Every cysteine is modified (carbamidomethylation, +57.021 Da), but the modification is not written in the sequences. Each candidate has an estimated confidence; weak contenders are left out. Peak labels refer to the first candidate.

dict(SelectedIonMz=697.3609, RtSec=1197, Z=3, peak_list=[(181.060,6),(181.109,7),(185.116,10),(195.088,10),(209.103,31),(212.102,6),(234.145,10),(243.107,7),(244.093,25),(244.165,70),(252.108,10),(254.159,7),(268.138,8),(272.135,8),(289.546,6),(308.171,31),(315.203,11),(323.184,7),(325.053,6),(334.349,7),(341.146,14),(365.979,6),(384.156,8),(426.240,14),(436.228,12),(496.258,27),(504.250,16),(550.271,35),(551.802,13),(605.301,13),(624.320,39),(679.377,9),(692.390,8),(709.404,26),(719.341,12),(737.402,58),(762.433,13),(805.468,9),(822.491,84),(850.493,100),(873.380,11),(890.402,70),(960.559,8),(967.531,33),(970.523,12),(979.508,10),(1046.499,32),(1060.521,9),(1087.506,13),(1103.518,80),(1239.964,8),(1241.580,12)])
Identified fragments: 504.250 is y(5), 605.301 is y(6) +T, 719.341 is y(7) +N, 890.402 is y(9) +GN, 1046.499 is y(11) +GV, 1103.518 is y(12) +G, 254.159 is b(2) +RP, 496.258 is b(4) +NQ, 624.320 is b(5) +Q, 737.402 is b(6) +L, 850.493 is b(7) +L, 272.135 is y(2)-NH3, 873.380 is y(9)-NH3, 970.523 is b(8)-NH3, 709.404 is a(6), 822.491 is a(7), 195.088 is int. HG, 212.102 is int. PN, 243.107 is int. NQ, 252.108 is int. HGG, 308.171 is int. LHG
What it could be:
#1 RPNQQLLHGGVGNNTGSANR (confidence 99%)
Chemical formula: C84H140N34O29
Monoisotopic mass: 2089.0525 Da
Mass error: +4.0 ppm
Backbone bonds with an ion: 11 of 19
Source protein: EIF3-interacting protein-like protein (LMXM_36_0250, E9ASE2)
Residues: 497-516
Residues the ladder does not order: R1-P2, N3-Q4, G10-V11, G12-N13, G16-R20

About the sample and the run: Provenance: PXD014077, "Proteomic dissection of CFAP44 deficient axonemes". The material is from Leishmania mexicana MHOM/GT/2001/U1103. Experimental condition: strain: MHOM/GT/2001/U1103 Cas9 T7; material: flagellar skeletons (axonemes) of promastigotes; genotype: parental (Cas9 T7); extract: detergent- and salt-insoluble flagellar skeleton fraction. Proteins were digested with trypsin. The peptide ions were fragmented by HCD; the mass spectrometer was Q Exactive.